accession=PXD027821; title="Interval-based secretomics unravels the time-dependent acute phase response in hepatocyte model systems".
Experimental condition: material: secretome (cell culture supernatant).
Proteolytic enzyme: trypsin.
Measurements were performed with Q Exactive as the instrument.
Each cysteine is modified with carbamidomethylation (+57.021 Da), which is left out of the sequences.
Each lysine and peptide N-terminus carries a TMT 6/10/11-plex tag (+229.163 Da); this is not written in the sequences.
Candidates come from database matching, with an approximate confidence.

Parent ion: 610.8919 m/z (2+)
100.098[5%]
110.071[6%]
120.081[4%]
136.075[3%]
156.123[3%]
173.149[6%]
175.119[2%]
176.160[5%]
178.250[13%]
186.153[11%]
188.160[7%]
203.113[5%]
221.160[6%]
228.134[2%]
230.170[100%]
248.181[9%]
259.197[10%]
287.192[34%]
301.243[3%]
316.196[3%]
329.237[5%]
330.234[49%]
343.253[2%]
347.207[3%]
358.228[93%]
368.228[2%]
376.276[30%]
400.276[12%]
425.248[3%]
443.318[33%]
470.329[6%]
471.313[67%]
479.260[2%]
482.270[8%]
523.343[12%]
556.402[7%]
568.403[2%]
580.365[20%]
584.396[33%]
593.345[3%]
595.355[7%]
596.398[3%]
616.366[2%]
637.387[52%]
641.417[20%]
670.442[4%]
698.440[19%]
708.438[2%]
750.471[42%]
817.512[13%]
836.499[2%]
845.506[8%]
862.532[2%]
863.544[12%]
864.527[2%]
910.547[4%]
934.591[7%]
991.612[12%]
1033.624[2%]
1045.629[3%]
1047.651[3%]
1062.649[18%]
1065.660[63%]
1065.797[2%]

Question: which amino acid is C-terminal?
Lysine, symbol K.

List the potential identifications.
GAILGGFK (confidence 0.99)

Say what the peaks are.
376.276 -> y1 | 523.343 -> y2 | 580.365 -> y3 | 637.387 -> y4 | 750.471 -> y5 | 934.591 -> y7 | 287.192 -> b1 | 358.228 -> b2 | 471.313 -> b3 | 584.396 -> b4 | 641.417 -> b5 | 698.440 -> b6 | 845.506 -> b7 | 259.197 -> a1 | 330.234 -> a2 | 443.318 -> a3 | 556.402 -> a4 | 670.442 -> a6 | 817.512 -> a7 | 228.134 -> internal LGG | 120.081 -> immonium F | 230.170 -> intact tag

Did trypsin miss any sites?
No missed cleavages.

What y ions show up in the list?
y1, y2, y3, y4, y5 and y7.